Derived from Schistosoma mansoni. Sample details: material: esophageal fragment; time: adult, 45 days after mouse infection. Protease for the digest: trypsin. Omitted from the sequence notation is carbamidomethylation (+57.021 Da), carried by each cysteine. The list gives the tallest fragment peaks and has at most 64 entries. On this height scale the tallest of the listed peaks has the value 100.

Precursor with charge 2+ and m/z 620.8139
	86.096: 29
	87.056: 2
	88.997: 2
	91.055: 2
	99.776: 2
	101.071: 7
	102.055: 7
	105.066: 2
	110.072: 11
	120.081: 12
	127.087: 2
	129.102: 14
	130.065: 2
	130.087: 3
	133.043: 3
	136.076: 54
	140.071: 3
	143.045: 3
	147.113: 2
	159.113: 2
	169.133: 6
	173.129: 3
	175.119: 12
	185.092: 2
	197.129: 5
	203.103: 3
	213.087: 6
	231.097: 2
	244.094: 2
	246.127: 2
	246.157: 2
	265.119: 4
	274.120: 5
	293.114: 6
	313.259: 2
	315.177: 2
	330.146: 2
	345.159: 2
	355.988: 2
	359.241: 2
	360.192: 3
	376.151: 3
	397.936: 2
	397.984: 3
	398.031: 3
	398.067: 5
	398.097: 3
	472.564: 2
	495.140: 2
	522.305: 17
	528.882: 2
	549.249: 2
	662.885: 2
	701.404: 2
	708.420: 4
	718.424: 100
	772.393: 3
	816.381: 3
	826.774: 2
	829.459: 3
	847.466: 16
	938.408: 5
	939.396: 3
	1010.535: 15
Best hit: ETYEPVYLAR (99%)
Modifications: none
Molecular formula: C57H85N13O18
Bond coverage: 7 of 9
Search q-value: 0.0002
Neutral mass: 1239.613 Da
Peak labels: 175.119 [y1]; 246.157 [y2]; 359.241 [y3]; 522.305 [y4]; 718.424 [y6]; 847.466 [y7]; 1010.535 [y8]; 231.097 [b2]; 701.404 [y6-17]; 829.459 [y7-18]; 213.087 [b2-18]; 376.151 [b3-18]; 102.055 [a1]; 203.103 [a2]; 169.133 [int(PV-28)]; 197.129 [int(PV)]; 265.119 [int(TY)]; 293.114 [int(YE)]; 360.192 [int(PVY)]; 86.096 [immonium L/I]; 136.076 [immonium Y]